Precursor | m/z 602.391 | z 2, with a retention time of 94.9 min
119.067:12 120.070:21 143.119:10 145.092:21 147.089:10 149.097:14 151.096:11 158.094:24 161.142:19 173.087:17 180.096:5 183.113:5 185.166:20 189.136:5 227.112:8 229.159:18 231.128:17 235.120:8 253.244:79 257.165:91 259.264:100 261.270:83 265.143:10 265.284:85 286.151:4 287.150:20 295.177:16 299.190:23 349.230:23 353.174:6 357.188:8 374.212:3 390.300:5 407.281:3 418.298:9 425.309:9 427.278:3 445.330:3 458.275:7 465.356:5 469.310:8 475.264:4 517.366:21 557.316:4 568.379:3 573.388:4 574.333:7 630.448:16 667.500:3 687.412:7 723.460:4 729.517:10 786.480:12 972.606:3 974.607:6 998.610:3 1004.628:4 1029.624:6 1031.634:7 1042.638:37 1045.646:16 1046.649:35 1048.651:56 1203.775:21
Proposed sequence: [+304.2071]-LVIVTAGAR (very likely)
Modified residues: a TMTpro tag on the N-terminus
Calculated mass: 1202.7671 Da
Bond coverage: 5 of 8
Order not shown by the fragments: A6-R9
Fragment matches:
mz,ion
158.094,y1-NH3
286.151,y3-NH3
357.188,y4-NH3
374.212,y4
390.300,a1
418.298,b1
475.264,y5
517.366,b2
574.333,y6
630.448,b3
687.412,y7
729.517,b4
786.480,y8
1203.775,precursor

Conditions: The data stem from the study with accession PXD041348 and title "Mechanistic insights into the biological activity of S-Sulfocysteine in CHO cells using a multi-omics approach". Sample origin: Cricetulus griseus. Recorded for this sample: run type: fraction series; strain: CHO-K1 GS; material: cells; extract: tryptic peptides, high pH reversed-phase fraction; fraction: fraction 4. The digest was prepared with trypsin. MS used: timsTOF Pro.